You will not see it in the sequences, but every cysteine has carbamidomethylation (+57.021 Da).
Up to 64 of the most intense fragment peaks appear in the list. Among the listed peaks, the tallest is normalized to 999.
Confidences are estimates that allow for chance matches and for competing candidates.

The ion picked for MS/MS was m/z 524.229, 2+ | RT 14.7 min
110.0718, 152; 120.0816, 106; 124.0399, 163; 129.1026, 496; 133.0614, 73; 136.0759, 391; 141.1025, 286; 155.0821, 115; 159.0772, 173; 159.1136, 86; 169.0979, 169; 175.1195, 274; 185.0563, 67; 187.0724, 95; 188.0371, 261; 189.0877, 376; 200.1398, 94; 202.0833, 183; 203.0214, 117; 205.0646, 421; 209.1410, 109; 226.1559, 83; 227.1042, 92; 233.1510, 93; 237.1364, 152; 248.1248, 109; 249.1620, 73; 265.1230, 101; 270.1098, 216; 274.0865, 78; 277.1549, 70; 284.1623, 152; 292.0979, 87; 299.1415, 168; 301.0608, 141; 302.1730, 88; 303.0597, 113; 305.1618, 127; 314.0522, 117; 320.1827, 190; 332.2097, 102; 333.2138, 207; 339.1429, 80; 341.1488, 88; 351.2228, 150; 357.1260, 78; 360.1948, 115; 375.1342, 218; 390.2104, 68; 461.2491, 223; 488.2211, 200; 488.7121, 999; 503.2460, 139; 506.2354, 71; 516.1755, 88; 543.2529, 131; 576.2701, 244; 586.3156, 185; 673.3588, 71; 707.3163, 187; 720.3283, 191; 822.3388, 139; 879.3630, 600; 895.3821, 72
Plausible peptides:
  APGDMDASQR [high, 99%]
Matched intensity: 32% | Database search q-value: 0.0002 | Order not shown by the fragments: S8-Q9
Annotated peaks: 175.1195 -> y1, 390.2104 -> y3, 461.2491 -> y4, 576.2701 -> y5, 707.3163 -> y6, 822.3388 -> y7, 879.3630 -> y8, 488.7121 -> y9++, 169.0979 -> b2, 341.1488 -> b4, 141.1025 -> a2, 270.1098 -> PGD internal, 516.1755 -> PGDMD internal

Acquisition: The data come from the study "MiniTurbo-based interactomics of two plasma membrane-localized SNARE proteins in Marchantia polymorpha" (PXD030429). Sample from Marchantia polymorpha. Digestion was done with trypsin. Instrument: Q Exactive, HCD.